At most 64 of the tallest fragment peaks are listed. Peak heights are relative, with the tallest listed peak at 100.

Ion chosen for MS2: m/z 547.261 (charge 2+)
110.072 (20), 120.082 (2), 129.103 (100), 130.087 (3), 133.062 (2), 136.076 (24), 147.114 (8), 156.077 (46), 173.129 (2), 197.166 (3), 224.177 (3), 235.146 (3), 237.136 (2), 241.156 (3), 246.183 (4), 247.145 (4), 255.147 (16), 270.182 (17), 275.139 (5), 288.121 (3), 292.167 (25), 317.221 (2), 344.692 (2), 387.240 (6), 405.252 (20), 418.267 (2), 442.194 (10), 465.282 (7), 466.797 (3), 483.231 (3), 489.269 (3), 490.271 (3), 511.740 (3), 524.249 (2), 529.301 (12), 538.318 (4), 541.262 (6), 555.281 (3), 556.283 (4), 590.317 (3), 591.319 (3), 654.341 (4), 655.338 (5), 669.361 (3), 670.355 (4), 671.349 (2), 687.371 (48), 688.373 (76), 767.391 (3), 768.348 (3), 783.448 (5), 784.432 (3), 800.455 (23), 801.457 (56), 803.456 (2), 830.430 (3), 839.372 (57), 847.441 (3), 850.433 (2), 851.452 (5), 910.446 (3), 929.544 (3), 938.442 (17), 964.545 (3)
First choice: AGYFREDVH - strong
Mods: none
Elemental formula: C49H68N14O15
Fragment annotation: b7 839.372 | y1 156.077 | imm. Y 136.076 | imm. H 110.072 | b8 938.442 | y2 255.147 | y8^2 511.740 | a8 910.446 | y7^2 483.231 | imm. F 120.082 | y2-H2O 237.136

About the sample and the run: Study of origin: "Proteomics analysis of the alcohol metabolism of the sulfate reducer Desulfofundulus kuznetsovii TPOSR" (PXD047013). This one is from Desulfofundulus sp. TPOSR. Conditions of this sample: strain: TPOSR (DSM 110707); genome: GCF_011393055.1; material: cells; treatment: lactate (20 mM) as electron donor; time: mid-exponential phase. The digesting enzyme was trypsin. Acquired on Orbitrap Exploris 480 with HCD.